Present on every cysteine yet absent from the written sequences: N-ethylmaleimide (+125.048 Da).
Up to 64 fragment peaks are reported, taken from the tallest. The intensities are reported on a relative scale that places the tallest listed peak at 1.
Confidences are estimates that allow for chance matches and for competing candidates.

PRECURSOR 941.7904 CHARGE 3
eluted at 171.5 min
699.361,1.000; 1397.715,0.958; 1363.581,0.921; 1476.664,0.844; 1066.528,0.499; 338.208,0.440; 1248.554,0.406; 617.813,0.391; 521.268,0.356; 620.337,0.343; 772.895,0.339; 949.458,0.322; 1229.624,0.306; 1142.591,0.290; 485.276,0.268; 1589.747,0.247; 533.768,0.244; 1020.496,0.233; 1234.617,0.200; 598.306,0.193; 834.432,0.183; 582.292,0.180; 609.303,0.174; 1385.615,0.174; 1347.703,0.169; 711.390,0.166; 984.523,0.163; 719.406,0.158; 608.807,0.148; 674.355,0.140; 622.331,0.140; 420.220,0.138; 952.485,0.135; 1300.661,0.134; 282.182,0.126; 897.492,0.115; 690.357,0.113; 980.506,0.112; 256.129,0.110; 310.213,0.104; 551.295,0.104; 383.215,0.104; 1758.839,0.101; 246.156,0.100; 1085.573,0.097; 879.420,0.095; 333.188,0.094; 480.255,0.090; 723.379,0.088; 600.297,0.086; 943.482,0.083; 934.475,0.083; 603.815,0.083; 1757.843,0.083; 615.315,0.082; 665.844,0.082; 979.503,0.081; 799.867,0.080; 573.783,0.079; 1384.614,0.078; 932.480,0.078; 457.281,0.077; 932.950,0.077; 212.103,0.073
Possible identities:
1) SVHGVAATTQNPAIIDCADDVVTSSAR [99%]
Modifications: only the fixed ones; Formula: C117H191N35O44S; Theoretical neutral mass: 2822.3505 Da; Intensity explained: 56%; Bonds covered: 20 of 26; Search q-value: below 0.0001; Observed mass: 2822.349 Da; Order not shown by the fragments: S1-V5, T9-Q10, A26-R27
Peak assignments: y12 1363.581, y13 1476.664, b11 1066.528, y11 1248.554, b13++ 617.813, y5 521.268, y6 620.337, y9 949.458, y14 1589.747, b11++ 533.768, y10 1020.496, b13 1234.617, y8 834.432, b12++ 582.292, b13-NH3++ 609.303, b14 1347.703, y7 719.406, b13-H2O++ 608.807, b14++ 674.355, b7 622.331, y4 420.220, b10 952.485, int(PAI) 282.182, b6 551.295, y16 iso1 1758.839, y2 246.156, y16++ 879.420, y3 333.188, b5 480.255, b8 723.379, b10-H2O 934.475, y16 1757.843, b14-NH3++ 665.844, b12-NH3++ 573.783, int(NP) 212.103

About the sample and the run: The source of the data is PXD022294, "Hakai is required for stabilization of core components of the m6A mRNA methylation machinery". The sample was taken from Drosophila melanogaster. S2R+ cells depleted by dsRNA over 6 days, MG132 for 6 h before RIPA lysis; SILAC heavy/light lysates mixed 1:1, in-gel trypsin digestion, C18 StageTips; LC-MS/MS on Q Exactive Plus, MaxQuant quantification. Sample details: strain: S2R+; material: cells; genotype: control knockdown (lacZ dsRNA). Protease for the digest: trypsin. The measurements used Q Exactive Plus as the mass spectrometer and HCD for fragmentation.